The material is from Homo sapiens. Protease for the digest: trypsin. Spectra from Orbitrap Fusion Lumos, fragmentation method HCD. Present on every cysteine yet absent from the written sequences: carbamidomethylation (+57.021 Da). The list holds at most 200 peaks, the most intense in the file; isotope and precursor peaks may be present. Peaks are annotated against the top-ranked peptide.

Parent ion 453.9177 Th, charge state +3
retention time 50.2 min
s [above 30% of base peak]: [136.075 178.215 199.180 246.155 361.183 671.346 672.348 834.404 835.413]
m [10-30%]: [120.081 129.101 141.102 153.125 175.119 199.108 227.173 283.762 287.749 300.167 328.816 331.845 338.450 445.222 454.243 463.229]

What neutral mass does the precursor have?
The m/z less the proton mass (1.00728), all multiplied by 3, is 1358.731 Da.

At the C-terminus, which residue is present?
That is arginine (R).

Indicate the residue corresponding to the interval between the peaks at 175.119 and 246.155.
Between the peaks lies a gap of 71.036, matching alanine (A), for which the residue mass is 71.037.

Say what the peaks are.
136.075 = immonium Y, 175.119 = y1, 199.180 = a2, 227.173 = b2, 246.155 = y2, 300.167 = internal-GK(gg), 361.183 = y3, 463.229 = internal-GK(gg)Y, 671.346 = y6, 672.348 = y6 M+1, 834.404 = y7, 835.413 = y7 M+1

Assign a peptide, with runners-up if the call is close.
1. LLGK(gg)YPNVDAR - 99%